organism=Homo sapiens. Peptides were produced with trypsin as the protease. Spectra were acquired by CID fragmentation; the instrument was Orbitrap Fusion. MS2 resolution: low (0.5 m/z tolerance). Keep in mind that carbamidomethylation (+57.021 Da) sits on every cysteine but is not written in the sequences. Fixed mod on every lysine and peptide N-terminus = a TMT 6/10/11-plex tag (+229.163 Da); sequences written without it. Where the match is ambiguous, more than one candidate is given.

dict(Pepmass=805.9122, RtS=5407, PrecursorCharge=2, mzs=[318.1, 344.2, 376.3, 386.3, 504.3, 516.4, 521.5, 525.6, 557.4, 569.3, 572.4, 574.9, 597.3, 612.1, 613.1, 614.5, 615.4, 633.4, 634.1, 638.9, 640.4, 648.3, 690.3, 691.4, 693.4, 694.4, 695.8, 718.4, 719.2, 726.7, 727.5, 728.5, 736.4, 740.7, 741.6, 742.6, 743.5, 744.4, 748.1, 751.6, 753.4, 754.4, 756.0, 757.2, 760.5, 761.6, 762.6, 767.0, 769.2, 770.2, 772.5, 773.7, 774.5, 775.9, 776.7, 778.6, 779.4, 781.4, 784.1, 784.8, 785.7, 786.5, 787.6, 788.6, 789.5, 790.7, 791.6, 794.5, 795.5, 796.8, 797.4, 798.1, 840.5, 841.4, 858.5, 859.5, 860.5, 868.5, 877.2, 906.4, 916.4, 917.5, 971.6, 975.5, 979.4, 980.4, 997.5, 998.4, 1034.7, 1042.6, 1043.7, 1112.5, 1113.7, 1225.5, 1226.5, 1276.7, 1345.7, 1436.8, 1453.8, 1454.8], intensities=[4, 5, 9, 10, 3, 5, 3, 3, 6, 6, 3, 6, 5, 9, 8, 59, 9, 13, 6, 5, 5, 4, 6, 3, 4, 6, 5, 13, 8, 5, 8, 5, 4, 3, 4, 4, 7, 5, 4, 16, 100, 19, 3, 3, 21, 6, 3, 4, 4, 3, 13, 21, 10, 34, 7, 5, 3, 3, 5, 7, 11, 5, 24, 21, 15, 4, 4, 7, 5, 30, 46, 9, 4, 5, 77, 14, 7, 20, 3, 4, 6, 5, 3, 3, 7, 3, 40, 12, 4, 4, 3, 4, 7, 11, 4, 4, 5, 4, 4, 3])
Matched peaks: y(4) = 569.3 | y(6) +LA = 753.4 | y(7) +D = 868.5 | y(8) +E = 997.5 | y(9) +D = 1112.5 | y(10) +L = 1225.5 | b(1) +R = 386.3 | b(3) +LD = 614.5 | b(4) +E = 743.5 | b(5) +D = 858.5 | b(6) +L = 971.6 | b(7) +A = 1042.6 | b(8) +A = 1113.7 | b(9) +Y = 1276.7 | b(10) +C = 1436.8 | y(6)-NH3 = 736.4 | y(8)-H2O = 979.4 | b(3)-NH3 = 597.3 | b(5)-H2O = 840.5 | b(5)-NH3 = 841.4 | prec-H2O++ = 796.8 | b(3) iso1 = 615.4 | y(6) iso1 = 754.4 | b(5) iso1 = 859.5 | y(8) iso1 = 998.4 | b(7) iso1 = 1043.7 | y(10) iso1 = 1226.5
Peptide call: RLDEDLAAYCR (0.99)
Elemental formula: C65[13C]4H112N19[15N]O22S | Precursor error: +0.8 ppm | Intensity explained: 46% | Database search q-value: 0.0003 | Protein match: 2',3'-cyclic-nucleotide 3'-phosphodiesterase (CNP, P09543) | Species: Homo sapiens | Precursor neutral mass: 1609.810 Da